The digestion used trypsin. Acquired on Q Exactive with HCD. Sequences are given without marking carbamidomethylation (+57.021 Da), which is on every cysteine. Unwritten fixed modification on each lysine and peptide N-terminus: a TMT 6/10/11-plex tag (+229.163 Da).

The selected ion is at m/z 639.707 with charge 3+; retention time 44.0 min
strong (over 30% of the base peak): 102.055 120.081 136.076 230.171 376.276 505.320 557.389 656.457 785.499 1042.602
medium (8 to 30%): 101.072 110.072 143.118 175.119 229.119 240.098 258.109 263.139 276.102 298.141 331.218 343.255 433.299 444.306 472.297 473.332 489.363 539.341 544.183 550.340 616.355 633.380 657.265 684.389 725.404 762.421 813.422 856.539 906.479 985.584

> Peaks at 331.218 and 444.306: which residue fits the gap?
A difference of 113.088 is observed; it matches leucine or isoleucine (L/I), residue mass 113.084.

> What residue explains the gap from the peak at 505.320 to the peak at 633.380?
A difference of 128.060 is observed; it matches glutamine (Q), residue mass 128.059.

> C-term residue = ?
It is lysine (K).

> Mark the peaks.
376.276	y1
505.320	y2
633.380	y3
762.421	y4
331.218	b1
444.306	b2
557.389	b3
656.457	b4
785.499	b5
856.539	b6
985.584	b7
1042.602	b8
616.355	y3-NH3
229.119	int VE
240.098	int EQ-H2O
258.109	int EQ
101.072	imm Q
102.055	imm E
230.171	tag ion

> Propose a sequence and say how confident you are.
TLLVEAEGIEQEK
ID confidence: 99%

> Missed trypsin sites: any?
The peptide contains none.